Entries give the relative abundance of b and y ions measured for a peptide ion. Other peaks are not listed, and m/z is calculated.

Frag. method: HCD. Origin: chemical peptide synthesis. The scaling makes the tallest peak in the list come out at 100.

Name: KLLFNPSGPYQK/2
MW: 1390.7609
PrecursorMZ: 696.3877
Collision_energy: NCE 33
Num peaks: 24
147.113 17 y1
242.186 13 b2
275.171 12 y2
355.270 19 b3
388.701 2 y7^2+
438.235 4 y3
477.774 2 b9^2+
502.339 15 b4
519.256 6 y9^2+
535.287 20 y4
592.309 27 y5
616.382 9 b5
632.340 1 y11^2+
679.341 13 y6
713.434 1 b6
776.394 100 y7
800.466 5 b7
857.488 19 b8
890.437 38 y8
1037.505 38 y9
1117.604 13 b10
1150.589 40 y10
1245.663 7 b11
1263.673 16 y11

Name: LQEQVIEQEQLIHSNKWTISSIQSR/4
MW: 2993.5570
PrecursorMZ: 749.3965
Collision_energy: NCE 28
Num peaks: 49
175.119 7 y1
242.150 100 b2
262.151 4 y2
371.193 33 b3
390.210 10 y3
499.251 15 b4
503.294 8 y4
539.288 4 y9^2+
552.965 2 y14^3+
590.326 24 y5
598.320 18 b5
603.336 6 y10^2+
633.346 3 y16^3+
660.357 6 y11^2+
676.360 6 y17^3+
677.358 82 y6
703.873 15 y12^2+
711.404 8 b6
719.047 8 y18^3+
762.061 26 y19^3+
772.402 47 y13^2+
773.409 17 b19^3+
790.442 45 y7
794.920 2 b13^2+
799.756 39 y20^3+
828.944 20 y14^2+
831.431 2 b21^3+
832.778 19 y21^3+
838.436 4 b14^2+
840.446 6 b7
875.465 12 y22^3+
885.487 16 y15^2+
891.489 55 y8
895.458 4 b15^2+
918.479 30 y23^3+
949.516 16 y16^2+
959.505 2 b16^2+
968.505 3 b8
1014.037 22 y17^2+
1077.569 28 y9
1078.066 22 y18^2+
1097.547 3 b9
1142.588 45 y19^2+
1199.130 31 y20^2+
1205.664 3 y10
1248.664 11 y21^2+
1319.707 3 y11
1406.739 6 y12
1543.798 4 y13

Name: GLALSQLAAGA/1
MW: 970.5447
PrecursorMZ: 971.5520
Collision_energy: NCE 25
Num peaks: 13
242.150 11 b3
355.234 9 b4
402.235 6 y5
442.266 10 b5
530.293 10 y6
570.325 37 b6
617.325 11 y7
683.409 67 b7
730.409 5 y8
754.446 91 b8
801.446 3 y9
825.483 100 b9
882.504 37 b10

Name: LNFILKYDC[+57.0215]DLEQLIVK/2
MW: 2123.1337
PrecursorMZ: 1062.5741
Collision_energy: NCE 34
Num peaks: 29
147.113 14 y1
228.134 76 b2
246.181 21 y2
359.265 11 y3
375.203 100 b3
472.349 9 y4
488.287 31 b4
600.408 7 y5
601.371 7 b5
641.810 11 b10^2+
698.352 3 b11^2+
729.451 7 y6
762.392 7 y12^2+
762.874 8 b12^2+
826.903 5 b13^2+
842.535 7 y7
883.445 3 b14^2+
892.529 6 b7
949.011 2 y15^2+
957.562 3 y8
1007.556 5 b8
1117.592 6 y9
1232.619 11 y10
1282.614 8 b10
1395.682 26 y11
1523.777 14 y12
1524.740 18 b12
1636.861 10 y13
1652.799 4 b13

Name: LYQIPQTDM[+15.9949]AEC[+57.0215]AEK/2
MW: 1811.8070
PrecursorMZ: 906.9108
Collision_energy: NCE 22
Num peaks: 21
147.113 1 y1
276.155 1 y2
277.155 4 b2
347.193 1 y3
405.213 82 b3
507.223 3 y4
518.297 43 b4
615.350 1 b5
648.266 28 y11^2+
704.808 8 y12^2+
743.409 1 b6
768.837 11 y13^2+
844.456 1 b7
850.369 2 y14^2+
854.338 2 y7
969.365 2 y8
1070.413 3 y9
1198.471 1 y10
1295.524 100 y11
1306.598 1 b11
1408.608 7 y12

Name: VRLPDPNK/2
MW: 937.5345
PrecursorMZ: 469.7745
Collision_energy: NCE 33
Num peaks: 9
147.113 7 y1
261.156 10 y2
358.208 36 y3
369.261 10 b3
466.314 1 b4
570.288 1 y5
581.341 100 b5
678.393 2 b6
792.436 6 b7

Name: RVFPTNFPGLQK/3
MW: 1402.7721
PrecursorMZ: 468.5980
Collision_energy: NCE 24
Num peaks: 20
147.113 3 y1
250.653 2 b4^2+
256.177 3 b2
271.668 24 y5^2+
275.171 3 y2
301.176 3 b5^2+
345.203 7 y6^2+
358.198 2 b6^2+
388.255 2 y3
403.245 36 b3
431.732 7 b7^2+
445.277 14 y4
501.274 1 y9^2+
542.330 100 y5
601.346 10 b5
689.398 16 y6
715.389 66 b6
803.441 14 y7
862.457 9 b7
904.489 2 y8

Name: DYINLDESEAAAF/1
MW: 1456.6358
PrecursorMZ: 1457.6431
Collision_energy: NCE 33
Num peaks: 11
237.123 3 y2
279.098 100 b2
392.182 79 b3
506.225 86 b4
619.309 78 b5
734.336 23 b6
863.378 24 b7
950.410 11 b8
1079.453 7 b9
1150.490 11 b10
1221.527 5 b11